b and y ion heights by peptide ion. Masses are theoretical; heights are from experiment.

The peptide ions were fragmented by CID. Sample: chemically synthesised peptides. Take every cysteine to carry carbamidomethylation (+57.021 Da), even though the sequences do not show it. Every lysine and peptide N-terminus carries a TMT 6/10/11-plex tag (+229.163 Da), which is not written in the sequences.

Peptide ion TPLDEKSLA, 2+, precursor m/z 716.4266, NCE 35
331.218 35 b1
541.355 5 b3
551.321 5 y8²⁺
571.845 19 b6²⁺
615.361 36 b7²⁺
647.429 17 y4
656.382 86 b4
671.903 39 b8²⁺
776.472 77 y5
785.424 9 b5
891.498 11 y6
1004.583 3 y7
1101.635 100 y8

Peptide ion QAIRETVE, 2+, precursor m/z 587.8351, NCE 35
247.129 10 y2
317.164 2 y5²⁺
348.177 1 y3
349.729 35 b4²⁺
358.229 43 b1
414.250 31 b5²⁺
429.266 30 b2
464.774 100 b6²⁺
477.219 3 y4
514.309 100 b7²⁺
542.350 60 b3
633.320 14 y5
698.451 5 b4
746.404 19 y6
817.441 57 y7
827.494 4 b5
928.541 15 b6
1027.610 3 b7

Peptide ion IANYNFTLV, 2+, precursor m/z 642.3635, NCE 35
231.170 20 y2
528.334 60 b3
593.329 100 y5
952.509 40 b6
1053.557 100 b7

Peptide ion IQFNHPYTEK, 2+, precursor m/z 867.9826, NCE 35
343.254 22 b1
376.276 47 y1
433.745 1 y5²⁺
471.313 38 b2
502.274 1 y6²⁺
505.318 20 y2
559.296 1 y7²⁺
565.303 1 b7²⁺
606.366 46 y3
615.827 1 b8²⁺
618.381 26 b3
632.830 2 y8²⁺
680.348 6 b9²⁺
696.859 5 y9²⁺
732.424 100 b4
769.429 30 y4
869.483 8 b5
966.536 3 b6
1003.541 31 y6
1117.584 28 y7
1129.599 14 b7
1230.647 4 b8
1264.652 29 y8
1359.689 27 b9
1392.711 15 y9

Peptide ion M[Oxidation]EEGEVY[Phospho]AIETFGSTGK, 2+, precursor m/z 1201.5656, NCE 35
376.276 15 y1
377.206 5 b1
433.297 23 y2
506.248 11 b2
534.345 23 y3
584.824 1 y9²⁺
620.343 2 y10²⁺
621.377 16 y4
635.291 34 b3
678.398 64 y5
692.312 5 b4
741.858 1 y11²⁺
821.355 30 b5
825.467 43 y6
855.913 30 y13²⁺
884.424 2 y14²⁺
920.423 35 b6
926.514 94 y7
1013.466 2 y16²⁺
1055.557 80 y8
1163.453 36 b7
1168.641 100 y9
1234.490 18 b8
1239.678 39 y10
1347.574 49 b9
1476.617 44 b10
1482.708 36 y11
1577.664 2 b11
1581.776 24 y12
1710.819 2 y13
1724.733 5 b12
1767.840 39 y14
1781.754 9 b13
1868.786 3 b14
1896.883 5 y15
1969.834 1 b15